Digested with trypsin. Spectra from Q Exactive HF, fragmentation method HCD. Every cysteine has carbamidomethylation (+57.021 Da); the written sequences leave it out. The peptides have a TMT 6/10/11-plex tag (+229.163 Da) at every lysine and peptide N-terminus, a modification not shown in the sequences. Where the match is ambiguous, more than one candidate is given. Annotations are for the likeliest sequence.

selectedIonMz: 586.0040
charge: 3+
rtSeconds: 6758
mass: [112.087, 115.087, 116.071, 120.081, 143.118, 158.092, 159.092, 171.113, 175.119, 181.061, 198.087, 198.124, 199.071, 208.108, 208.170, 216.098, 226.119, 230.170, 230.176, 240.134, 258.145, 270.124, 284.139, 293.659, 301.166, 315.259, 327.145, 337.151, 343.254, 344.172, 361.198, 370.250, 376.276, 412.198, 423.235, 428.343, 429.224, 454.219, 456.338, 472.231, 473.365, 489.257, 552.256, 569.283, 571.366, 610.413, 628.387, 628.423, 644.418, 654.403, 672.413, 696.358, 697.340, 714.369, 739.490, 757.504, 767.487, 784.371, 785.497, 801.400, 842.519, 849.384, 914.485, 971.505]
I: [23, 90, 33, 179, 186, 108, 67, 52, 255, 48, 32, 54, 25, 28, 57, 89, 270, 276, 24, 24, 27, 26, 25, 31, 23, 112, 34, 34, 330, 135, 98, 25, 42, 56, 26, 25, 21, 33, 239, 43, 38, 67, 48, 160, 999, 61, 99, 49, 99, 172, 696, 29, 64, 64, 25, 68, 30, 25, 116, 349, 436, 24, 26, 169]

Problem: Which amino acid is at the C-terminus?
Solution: The residue is arginine (R).

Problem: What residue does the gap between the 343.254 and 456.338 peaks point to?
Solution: A difference of 113.084 is observed; it matches leucine or isoleucine (L/I), residue mass 113.084.

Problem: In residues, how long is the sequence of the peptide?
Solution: It has 13 residues.

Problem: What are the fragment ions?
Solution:
m/z 112.087: imm. R-17
m/z 143.118: IG-28 internal
m/z 158.092: y1-17
m/z 159.092: imm. W
m/z 171.113: IG internal
m/z 175.119: y1
m/z 198.087: SQ-18 internal
m/z 198.124: QP-28 internal
m/z 216.098: SQ internal
m/z 226.119: QP internal
m/z 230.170: intact tag
m/z 240.134: GIS-18 internal
m/z 258.145: GIS internal
m/z 293.659: y4^2
m/z 315.259: a1
m/z 343.254: b1
m/z 344.172: y2-17
m/z 361.198: y2
m/z 412.198: PQW internal
m/z 428.343: a2
m/z 456.338: b2
m/z 472.231: y3-17
m/z 489.257: y3
m/z 569.283: y4-17
m/z 571.366: b3
m/z 644.418: a4
m/z 654.403: b4-18
m/z 672.413: b4
m/z 697.340: y5-17
m/z 714.369: y5
m/z 757.504: a5
m/z 767.487: b5-18
m/z 784.371: y6-17
m/z 785.497: b5
m/z 801.400: y6
m/z 842.519: b6
m/z 914.485: y7
m/z 971.505: y8

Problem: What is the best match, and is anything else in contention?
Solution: LLDTIGISQPQWR
How sure: 0.99

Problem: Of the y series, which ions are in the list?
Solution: y1, y2, y3, y4, y5, y6, y7 and y8.

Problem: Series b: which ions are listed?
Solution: b1, b2, b3, b4, b5 and b6.

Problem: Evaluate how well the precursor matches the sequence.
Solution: Calculated m/z 586.0033 implies an error of +1.1 ppm.

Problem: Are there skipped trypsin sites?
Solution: It has none.